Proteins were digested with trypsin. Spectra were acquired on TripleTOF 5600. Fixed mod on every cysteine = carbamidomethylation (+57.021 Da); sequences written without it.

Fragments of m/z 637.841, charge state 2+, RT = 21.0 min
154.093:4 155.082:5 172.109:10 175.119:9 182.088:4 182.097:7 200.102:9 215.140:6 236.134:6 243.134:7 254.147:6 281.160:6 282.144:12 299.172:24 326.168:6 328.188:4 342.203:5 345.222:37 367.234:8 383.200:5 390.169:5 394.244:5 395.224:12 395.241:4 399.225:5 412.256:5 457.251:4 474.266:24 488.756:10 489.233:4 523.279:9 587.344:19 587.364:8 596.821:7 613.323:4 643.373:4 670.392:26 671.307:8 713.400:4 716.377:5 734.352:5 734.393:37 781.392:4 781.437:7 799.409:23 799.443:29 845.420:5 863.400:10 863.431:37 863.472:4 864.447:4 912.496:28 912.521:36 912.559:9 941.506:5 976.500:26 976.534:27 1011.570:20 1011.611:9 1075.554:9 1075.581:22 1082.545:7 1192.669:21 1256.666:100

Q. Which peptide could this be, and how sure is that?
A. QAVLEM[Oxidation]LEGIR (prob. 0.99)

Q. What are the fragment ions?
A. a2 = 172.109 | y1 = 175.119 | b2-H2O = 182.097 | b2 = 200.102 | LE-CO internal = 215.140 | LE internal = 243.134 | b3-H2O = 281.160 | b3-NH3 = 282.144 | b3 = 299.172 | y3-NH3 = 328.188 | VLE internal = 342.203 | y3 = 345.222 | LEM[Oxidation] internal = 390.169 | b4-H2O = 394.244 | b4-NH3 = 395.224 | b4 = 412.256 | y4-NH3 = 457.251 | y4 = 474.266 | y8++ = 488.756 | VLEM[Oxidation] internal = 489.233 | b5-H2O = 523.279 | y5 = 587.344 | y6-CH4SO = 670.392 | b6-NH3 = 671.307 | y6-H2O = 716.377 | y6 = 734.393 | y7-H2O = 845.420 | y7 = 863.431 | y7 isotope = 864.447 | y8-CH4SO = 912.521 | y8 = 976.500 | y9-CH4SO = 1011.570 | y9 = 1075.581 | b10-H2O = 1082.545

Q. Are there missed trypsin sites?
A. Missed sites: 0.